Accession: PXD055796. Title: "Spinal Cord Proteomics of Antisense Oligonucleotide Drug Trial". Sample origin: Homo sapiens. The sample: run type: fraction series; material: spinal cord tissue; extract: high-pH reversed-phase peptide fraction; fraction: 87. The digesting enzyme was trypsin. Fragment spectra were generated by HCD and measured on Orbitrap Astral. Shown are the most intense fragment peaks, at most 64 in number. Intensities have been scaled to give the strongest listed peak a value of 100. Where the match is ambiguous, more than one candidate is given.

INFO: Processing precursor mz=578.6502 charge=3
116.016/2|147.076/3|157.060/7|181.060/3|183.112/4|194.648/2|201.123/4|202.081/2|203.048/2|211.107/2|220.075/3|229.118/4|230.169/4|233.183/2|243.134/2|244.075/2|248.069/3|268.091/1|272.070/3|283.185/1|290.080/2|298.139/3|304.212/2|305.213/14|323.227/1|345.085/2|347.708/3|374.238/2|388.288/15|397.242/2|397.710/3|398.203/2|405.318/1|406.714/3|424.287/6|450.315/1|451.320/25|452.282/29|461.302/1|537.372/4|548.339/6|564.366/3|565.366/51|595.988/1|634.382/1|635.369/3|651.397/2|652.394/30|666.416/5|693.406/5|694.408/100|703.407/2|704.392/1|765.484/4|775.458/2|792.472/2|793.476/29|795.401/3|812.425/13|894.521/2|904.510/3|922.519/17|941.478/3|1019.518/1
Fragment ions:
y1 +K[+304.2071]	451.320
y2²⁺ +N	283.185
y3 +S	652.394
y4 +C[+57.0215]	812.425
y4²⁺	406.714
b1 +[+304.2071]-F	452.282
b2 +I	565.366
b3 +E	694.408
b4 +V	793.476
b5 +E	922.519
y2-NH3	548.339
y3-H2O	634.382
y3-NH3	635.369
y4-NH3	795.401
y4-H2O²⁺	397.710
y4-NH3²⁺	398.203
b4-H2O	775.458
b5-H2O	904.510
a1	424.287
a2	537.372
a3	666.416
a4	765.484
a5	894.521
EV-CO internal	201.123
SN internal	202.081
EV-H2O internal	211.107
C[+57.0215]S-CO internal	220.075
EV internal	229.118
IE internal	243.134
C[+57.0215]S internal	248.069
EC[+57.0215]-H2O internal	272.070
EC[+57.0215] internal	290.080
intact tag	305.213
Possible peptides:
#1 [+304.2071]-FIEVEC[+57.0215]SNK[+304.2071], 99%
Modified residues: a TMTpro tag on the N-terminus, carbamidomethylation on C6 and a TMTpro tag on K9; Molecular formula: C64[13C]14H126N14[15N]4O23S; Monoisotopic mass: 1732.9315 Da; Precursor error: -1.6 ppm; Matched intensity: 82%; Cleavages seen: 8 of 8; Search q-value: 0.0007; Protein: Cytosolic non-specific dipeptidase (CNDP2, Q96KP4); Location: 217-225; Observed mass: 1732.929 Da; Termini: one end was not made by the enzyme; Stretches of unproven order: none